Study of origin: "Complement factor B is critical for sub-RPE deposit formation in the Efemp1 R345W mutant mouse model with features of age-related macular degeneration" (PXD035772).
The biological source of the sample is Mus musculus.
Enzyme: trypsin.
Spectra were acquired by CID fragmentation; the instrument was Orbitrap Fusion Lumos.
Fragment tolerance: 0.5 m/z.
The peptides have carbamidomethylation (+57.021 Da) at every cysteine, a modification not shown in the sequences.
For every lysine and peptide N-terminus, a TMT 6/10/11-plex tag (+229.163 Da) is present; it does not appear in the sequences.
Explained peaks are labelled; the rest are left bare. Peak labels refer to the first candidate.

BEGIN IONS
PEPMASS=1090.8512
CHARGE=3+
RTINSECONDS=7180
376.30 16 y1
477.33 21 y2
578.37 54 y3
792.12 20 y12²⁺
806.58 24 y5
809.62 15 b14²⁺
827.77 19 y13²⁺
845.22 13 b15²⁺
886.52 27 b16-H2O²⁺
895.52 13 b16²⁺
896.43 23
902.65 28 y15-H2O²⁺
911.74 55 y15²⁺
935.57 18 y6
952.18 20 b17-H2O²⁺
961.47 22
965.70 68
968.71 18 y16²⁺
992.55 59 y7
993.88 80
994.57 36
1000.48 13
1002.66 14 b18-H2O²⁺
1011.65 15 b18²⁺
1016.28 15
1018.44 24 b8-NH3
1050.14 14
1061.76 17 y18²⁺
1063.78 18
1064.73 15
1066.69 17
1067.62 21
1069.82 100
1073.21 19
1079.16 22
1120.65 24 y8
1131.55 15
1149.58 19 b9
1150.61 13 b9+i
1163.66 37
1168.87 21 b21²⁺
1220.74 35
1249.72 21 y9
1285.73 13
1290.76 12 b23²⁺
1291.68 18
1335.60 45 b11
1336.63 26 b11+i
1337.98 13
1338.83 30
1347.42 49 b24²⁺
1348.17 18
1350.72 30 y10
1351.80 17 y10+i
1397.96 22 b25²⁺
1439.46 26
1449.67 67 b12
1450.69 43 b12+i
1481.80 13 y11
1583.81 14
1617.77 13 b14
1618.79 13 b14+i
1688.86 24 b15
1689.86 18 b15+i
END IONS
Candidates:
- TTDEGTSNNGENPAATMTEQGEDITTK, 0.99
Modified residues: only the fixed ones
Chemical formula: C126[13C]8H218N34[15N]2O56S
Theoretical neutral mass: 3269.5247 Da
Error: +2.2 ppm
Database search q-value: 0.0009
Protein: Peptidyl-prolyl cis-trans isomerase FKBP5 (Fkbp5, Q64378)
Position in protein: 2-28
Neutral mass: 3269.532 Da